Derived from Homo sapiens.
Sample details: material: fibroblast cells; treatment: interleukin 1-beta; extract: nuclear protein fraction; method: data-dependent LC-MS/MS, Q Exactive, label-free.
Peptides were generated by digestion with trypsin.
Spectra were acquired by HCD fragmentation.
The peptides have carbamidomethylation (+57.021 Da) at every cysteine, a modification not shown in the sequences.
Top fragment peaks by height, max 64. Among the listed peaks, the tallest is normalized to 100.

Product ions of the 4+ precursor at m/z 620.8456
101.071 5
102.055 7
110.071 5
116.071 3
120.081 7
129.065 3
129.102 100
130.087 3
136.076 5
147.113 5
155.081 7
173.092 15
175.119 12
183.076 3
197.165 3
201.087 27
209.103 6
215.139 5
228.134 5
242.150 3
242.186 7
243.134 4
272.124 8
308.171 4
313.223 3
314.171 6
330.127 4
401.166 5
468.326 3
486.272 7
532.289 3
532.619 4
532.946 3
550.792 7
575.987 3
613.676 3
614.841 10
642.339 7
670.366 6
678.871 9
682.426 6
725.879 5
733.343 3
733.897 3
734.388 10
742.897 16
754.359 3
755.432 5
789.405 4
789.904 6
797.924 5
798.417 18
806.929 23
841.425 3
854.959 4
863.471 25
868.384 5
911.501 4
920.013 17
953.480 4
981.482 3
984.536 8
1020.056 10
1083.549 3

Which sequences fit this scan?
1. LKAEAELLQQQKELAQEQARR - confident, 99%

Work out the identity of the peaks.
175.119 -> y1, 486.272 -> y8^2, 550.792 -> y9^2, 614.841 -> y10^2, 678.871 -> y11^2, 742.897 -> y12^2, 806.929 -> y13^2, 863.471 -> y14^2, 575.987 -> y14^3, 920.013 -> y15^2, 613.676 -> y15^3, 984.536 -> y16^2, 1020.056 -> y17^2, 242.186 -> b2, 313.223 -> b3, 642.339 -> b6, 755.432 -> b7, 911.501 -> b16^2, 841.425 -> y7-NH3, 1083.549 -> y9-NH3, 733.897 -> y12-H2O^2, 734.388 -> y12-NH3^2, 797.924 -> y13-H2O^2, 798.417 -> y13-NH3^2, 854.959 -> y14-NH3^2, 173.092 -> int. AE-CO, 183.076 -> int. AE-H2O, 201.087 -> int. AE, 215.139 -> int. EL-CO, 242.150 -> int. LQ, 243.134 -> int. EL, 272.124 -> int. AEA, 314.171 -> int. AEL, 330.127 -> int. EAE, 401.166 -> int. AEAE, 101.071 -> immonium Q, 102.055 -> immonium E

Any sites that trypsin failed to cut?
Total missed: 3 (after K2, K12 and R20).

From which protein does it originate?
Plectin (PLEC, Q15149), residues 2462 to 2482.

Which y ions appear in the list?
y1, y8, y9, y10, y11, y12, y13, y14, y15, y16 and y17.

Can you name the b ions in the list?
b2, b3, b6, b7 and b16.